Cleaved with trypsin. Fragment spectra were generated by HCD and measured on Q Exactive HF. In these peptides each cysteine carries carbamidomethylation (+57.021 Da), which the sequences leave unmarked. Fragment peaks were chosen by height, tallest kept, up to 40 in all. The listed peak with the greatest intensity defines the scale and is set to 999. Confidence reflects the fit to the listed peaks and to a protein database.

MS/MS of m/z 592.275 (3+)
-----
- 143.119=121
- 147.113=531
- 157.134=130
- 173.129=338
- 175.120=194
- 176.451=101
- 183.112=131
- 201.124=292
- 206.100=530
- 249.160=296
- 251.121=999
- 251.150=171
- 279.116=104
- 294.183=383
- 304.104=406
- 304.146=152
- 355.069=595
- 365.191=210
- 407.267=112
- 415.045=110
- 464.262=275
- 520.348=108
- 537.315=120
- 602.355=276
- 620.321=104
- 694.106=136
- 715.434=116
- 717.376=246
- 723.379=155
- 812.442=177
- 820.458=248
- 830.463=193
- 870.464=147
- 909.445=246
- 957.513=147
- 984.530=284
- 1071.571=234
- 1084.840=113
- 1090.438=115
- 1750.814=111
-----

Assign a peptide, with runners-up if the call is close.
MFDSSSYHGQDLLFK
Probability: 99%

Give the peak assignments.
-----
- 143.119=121 [unknown]
- 147.113=531 [y1]
- 157.134=130 [unknown]
- 173.129=338 [unknown]
- 175.120=194 [unknown]
- 176.451=101 [unknown]
- 183.112=131 [unknown]
- 201.124=292 [unknown]
- 206.100=530 [unknown]
- 249.160=296 [unknown]
- 251.121=999 [a2]
- 251.150=171 [unknown]
- 279.116=104 [b2]
- 294.183=383 [y2]
- 304.104=406 [unknown]
- 304.146=152 [unknown]
- 355.069=595 [unknown]
- 365.191=210 [unknown]
- 407.267=112 [y3]
- 415.045=110 [unknown]
- 464.262=275 [unknown]
- 520.348=108 [y4]
- 537.315=120 [unknown]
- 602.355=276 [unknown]
- 620.321=104 [unknown]
- 694.106=136 [unknown]
- 715.434=116 [unknown]
- 717.376=246 [unknown]
- 723.379=155 [unknown]
- 812.442=177 [unknown]
- 820.458=248 [y7]
- 830.463=193 [unknown]
- 870.464=147 [unknown]
- 909.445=246 [unknown]
- 957.513=147 [y8]
- 984.530=284 [unknown]
- 1071.571=234 [unknown]
- 1084.840=113 [unknown]
- 1090.438=115 [unknown]
- 1750.814=111 [unknown]
-----
Likely interfering peptide: ISGPDLDLNLK (2+, m/z 592.83): b2 201.124, y6 715.434, y7 830.463, y9 984.530, y10 1071.571